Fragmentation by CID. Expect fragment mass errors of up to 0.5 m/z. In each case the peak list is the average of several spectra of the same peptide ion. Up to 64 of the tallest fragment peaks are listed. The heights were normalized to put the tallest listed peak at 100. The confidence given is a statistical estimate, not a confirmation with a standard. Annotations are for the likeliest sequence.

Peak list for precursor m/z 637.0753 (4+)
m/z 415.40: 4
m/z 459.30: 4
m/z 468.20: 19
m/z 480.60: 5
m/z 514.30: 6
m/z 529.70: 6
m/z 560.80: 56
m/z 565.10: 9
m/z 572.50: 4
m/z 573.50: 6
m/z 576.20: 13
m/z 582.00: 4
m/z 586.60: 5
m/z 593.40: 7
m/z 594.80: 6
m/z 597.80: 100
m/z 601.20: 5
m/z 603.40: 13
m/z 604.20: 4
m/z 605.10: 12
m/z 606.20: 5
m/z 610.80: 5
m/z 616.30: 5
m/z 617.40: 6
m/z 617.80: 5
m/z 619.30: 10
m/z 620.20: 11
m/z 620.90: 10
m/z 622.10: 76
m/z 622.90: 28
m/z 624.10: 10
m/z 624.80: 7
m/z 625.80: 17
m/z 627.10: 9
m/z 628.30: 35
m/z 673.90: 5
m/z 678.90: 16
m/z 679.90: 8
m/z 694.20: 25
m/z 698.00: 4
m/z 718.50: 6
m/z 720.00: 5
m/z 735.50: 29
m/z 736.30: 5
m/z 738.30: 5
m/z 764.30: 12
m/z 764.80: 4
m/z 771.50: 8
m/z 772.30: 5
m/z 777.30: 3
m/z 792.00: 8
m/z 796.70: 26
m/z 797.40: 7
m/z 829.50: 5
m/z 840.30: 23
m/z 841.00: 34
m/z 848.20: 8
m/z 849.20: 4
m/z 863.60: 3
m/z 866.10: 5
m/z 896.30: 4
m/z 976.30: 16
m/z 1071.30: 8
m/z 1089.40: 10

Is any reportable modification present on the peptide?
Modifications to report: none.

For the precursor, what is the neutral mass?
With 1.00728 as the proton mass, (m/z − 1.00728) × 4 = 2544.272 Da.

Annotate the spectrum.
y14+++ = 560.80; y5-NH3+ or b17-H2O+++ = 628.30; y12++ = 735.50; y20+++ = 796.70; y14++ = 840.30; y11++ = 678.90; y15+++ = 603.40; y19+++ = 764.30; b6-H2O+ = 605.10; y8+ = 1089.40; y13++ = 792.00; b6-H2O+ isotope = 606.20; b7+ = 738.30

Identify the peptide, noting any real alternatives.
ASPHDDDKPILLPGEWEVNTRR [high]

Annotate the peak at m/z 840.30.
The ion y14++ accounts for m/z 840.30: the last 14 residues (PILLPGEWEVNTRR), charge 2+.

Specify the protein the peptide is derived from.
Hydroxycarboxylate dehydrogenase B (hcxB, P30178), residues 300 to 321.